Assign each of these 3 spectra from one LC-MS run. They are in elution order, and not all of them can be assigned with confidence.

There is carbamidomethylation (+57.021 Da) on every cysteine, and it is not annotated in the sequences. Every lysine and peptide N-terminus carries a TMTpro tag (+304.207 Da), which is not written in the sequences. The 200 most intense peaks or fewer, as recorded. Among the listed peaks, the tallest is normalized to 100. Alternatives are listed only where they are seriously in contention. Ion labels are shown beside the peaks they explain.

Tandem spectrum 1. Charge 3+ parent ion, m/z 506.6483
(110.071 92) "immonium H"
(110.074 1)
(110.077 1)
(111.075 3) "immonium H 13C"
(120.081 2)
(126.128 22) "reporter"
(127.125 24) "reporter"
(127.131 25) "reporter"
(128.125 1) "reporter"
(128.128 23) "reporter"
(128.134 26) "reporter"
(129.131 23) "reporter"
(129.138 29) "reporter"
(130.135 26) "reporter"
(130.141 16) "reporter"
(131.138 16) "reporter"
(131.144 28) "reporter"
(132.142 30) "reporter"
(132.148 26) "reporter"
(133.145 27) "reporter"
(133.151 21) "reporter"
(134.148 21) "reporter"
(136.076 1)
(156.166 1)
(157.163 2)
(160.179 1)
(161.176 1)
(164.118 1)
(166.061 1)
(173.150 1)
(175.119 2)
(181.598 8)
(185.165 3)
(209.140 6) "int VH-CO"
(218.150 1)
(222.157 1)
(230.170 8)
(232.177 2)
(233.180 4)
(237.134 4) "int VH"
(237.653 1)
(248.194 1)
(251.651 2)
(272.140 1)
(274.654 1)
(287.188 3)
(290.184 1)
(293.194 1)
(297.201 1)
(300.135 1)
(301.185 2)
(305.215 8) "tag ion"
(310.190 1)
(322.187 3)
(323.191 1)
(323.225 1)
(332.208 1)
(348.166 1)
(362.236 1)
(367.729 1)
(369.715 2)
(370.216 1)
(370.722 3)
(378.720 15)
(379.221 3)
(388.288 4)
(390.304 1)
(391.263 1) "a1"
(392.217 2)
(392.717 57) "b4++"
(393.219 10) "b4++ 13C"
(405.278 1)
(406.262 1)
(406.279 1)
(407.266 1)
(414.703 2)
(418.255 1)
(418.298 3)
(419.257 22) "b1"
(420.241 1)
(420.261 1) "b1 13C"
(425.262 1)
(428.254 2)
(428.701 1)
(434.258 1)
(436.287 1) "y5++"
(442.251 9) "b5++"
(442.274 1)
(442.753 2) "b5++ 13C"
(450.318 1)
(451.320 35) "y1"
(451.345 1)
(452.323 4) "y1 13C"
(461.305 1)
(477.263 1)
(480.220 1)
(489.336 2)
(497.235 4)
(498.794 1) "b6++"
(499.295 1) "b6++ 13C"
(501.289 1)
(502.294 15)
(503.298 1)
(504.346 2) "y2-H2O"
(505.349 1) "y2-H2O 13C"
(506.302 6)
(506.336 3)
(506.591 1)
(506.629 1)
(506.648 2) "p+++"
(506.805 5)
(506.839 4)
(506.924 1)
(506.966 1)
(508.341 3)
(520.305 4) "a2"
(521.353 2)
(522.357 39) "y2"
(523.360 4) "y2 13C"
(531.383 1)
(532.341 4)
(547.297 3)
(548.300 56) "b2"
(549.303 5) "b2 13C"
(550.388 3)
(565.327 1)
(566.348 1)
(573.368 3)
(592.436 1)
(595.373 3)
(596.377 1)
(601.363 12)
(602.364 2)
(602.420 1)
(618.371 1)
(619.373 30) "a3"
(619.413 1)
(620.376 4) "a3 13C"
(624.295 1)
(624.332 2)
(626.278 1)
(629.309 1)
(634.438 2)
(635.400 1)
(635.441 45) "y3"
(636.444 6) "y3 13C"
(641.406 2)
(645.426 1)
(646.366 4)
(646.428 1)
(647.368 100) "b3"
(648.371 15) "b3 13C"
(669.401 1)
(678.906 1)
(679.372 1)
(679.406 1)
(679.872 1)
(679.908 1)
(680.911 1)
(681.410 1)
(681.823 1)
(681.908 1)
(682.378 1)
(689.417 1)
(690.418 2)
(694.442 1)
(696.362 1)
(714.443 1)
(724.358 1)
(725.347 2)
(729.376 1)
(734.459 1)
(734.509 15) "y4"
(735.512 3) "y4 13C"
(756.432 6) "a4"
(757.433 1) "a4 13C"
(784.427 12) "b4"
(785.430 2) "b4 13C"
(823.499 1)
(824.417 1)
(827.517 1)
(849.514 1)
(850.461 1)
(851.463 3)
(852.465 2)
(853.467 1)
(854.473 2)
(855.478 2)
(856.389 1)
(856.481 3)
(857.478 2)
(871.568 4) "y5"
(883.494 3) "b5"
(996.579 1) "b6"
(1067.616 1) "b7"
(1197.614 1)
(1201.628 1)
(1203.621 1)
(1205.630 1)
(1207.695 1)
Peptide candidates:
#1 NT(fo)VHVLAK, probability 0.65
#2 something unlisted, probability 0.35

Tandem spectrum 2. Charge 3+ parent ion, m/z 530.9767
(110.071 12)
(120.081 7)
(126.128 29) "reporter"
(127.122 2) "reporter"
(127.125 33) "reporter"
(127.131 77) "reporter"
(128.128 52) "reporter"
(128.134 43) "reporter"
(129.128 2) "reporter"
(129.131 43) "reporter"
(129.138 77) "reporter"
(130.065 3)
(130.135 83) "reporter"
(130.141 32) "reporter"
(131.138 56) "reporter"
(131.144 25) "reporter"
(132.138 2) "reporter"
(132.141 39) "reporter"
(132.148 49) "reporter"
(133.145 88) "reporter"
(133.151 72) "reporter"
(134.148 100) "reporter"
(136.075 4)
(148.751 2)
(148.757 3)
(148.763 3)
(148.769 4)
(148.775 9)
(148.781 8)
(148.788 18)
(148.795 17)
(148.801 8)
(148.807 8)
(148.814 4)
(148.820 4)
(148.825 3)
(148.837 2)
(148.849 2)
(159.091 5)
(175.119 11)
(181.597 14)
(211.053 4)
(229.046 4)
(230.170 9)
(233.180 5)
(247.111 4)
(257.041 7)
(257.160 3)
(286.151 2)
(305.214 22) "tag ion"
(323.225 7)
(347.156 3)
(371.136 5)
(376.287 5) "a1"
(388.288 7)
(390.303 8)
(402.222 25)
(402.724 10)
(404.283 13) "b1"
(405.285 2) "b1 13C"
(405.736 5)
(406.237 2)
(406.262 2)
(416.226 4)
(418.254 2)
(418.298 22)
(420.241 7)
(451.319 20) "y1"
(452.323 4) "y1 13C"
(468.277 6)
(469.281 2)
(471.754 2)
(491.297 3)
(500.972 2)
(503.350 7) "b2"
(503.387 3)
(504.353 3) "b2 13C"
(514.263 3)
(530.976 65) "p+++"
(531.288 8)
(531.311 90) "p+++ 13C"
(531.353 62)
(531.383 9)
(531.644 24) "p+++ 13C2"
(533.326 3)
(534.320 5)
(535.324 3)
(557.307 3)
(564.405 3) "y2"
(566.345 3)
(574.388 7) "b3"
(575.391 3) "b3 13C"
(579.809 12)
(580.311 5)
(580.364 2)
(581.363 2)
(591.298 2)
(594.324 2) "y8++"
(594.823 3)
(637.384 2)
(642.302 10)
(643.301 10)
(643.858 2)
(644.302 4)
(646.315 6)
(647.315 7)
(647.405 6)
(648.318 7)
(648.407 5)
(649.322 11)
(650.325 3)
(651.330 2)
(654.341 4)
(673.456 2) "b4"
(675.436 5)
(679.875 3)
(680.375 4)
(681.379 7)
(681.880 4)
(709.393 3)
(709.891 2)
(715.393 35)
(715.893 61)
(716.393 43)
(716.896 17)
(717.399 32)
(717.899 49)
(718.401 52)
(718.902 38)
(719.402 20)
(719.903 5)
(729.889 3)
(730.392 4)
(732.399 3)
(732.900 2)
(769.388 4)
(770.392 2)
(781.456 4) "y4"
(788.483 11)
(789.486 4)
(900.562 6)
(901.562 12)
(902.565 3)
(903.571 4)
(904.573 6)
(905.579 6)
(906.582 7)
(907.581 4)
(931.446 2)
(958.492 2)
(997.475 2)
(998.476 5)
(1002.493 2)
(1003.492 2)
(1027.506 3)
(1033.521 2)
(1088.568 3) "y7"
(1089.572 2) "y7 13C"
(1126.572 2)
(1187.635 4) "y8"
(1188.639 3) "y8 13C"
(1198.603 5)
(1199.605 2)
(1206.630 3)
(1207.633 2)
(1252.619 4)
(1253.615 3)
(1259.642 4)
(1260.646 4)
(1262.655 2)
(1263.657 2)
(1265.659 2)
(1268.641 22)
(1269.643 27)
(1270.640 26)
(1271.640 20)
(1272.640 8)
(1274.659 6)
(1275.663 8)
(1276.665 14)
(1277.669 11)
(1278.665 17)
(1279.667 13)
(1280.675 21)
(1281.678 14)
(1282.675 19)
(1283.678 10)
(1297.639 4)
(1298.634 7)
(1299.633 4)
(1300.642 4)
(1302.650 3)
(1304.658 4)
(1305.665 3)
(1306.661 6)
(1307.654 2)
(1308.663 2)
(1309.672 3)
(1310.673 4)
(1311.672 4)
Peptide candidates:
#1 VVAVDCGIK plus a sodium ion in place of a proton (+21.982 Da), site not determined, probability 0.40
#2 something unlisted, probability 0.60

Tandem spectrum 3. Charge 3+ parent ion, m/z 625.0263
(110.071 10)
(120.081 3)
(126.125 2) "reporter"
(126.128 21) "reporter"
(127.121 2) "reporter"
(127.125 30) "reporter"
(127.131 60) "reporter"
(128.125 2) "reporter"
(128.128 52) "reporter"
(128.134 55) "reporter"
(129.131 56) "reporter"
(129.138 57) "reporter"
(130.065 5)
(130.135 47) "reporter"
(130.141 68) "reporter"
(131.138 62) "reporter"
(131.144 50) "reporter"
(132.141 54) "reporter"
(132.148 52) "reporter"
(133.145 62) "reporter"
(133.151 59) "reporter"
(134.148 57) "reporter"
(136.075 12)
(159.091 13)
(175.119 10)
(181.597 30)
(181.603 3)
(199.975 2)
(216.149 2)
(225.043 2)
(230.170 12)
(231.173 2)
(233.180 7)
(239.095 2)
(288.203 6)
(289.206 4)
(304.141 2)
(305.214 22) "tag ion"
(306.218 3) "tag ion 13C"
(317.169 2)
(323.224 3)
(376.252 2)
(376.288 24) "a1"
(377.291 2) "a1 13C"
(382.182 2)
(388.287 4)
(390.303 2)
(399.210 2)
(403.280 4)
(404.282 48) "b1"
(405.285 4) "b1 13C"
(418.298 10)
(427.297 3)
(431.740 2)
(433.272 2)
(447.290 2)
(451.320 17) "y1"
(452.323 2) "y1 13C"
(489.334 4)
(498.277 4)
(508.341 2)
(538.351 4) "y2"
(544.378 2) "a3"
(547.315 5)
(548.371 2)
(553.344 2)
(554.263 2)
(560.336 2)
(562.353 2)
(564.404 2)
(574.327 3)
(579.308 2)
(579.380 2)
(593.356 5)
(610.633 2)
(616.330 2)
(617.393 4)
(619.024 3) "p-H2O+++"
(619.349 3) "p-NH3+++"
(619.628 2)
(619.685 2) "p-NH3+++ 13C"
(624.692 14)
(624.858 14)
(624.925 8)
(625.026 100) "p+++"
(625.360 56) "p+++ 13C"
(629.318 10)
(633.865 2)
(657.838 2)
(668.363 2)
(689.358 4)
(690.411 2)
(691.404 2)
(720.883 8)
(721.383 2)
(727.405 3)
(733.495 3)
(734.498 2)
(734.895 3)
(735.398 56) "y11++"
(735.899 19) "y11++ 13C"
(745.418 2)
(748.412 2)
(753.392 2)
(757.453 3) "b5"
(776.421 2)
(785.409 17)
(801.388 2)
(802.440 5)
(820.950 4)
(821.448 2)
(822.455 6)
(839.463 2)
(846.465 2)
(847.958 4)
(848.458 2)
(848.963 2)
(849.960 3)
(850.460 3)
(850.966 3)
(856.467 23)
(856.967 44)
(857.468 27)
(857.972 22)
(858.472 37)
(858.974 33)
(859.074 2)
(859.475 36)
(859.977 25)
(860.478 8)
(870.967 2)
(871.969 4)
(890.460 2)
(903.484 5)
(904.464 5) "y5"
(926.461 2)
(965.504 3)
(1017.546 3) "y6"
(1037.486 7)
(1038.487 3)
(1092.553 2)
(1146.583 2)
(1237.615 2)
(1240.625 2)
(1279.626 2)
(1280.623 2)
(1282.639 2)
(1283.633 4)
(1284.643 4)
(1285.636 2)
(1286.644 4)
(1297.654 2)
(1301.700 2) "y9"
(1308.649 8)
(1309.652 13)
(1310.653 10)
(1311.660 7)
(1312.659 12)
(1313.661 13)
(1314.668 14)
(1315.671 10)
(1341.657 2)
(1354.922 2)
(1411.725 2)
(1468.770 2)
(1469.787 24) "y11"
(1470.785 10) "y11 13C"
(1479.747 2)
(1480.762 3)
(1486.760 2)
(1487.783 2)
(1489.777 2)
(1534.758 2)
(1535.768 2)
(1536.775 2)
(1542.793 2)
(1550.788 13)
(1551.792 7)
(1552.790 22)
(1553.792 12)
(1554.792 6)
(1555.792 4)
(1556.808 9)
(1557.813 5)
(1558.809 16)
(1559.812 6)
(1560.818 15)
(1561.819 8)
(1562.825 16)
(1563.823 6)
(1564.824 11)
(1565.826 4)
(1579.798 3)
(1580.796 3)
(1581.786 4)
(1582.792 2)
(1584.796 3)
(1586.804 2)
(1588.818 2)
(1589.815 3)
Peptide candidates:
#1 VPAANVLSQESK with a sodium ion in place of a proton (+21.982 Da) (unlocalised), probability 0.90

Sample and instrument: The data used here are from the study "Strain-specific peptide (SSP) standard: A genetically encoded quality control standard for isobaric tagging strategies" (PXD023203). Material from Mus musculus was analysed. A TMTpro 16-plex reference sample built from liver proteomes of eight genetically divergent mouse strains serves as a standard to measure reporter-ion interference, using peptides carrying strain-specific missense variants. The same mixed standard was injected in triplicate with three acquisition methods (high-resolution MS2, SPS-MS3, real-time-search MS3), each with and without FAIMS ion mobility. Experimental condition: material: liver; mixed channels: liver from 8 mouse strains (129S1/SvImJ, A/J, C57BL/6J, CAST/EiJ, NOD/ShiLtJ, NZO/HlLtJ, PWK/PhJ, WSB/EiJ). The protease here was trypsin. Precursors were fragmented using HCD; instrument: Orbitrap Eclipse.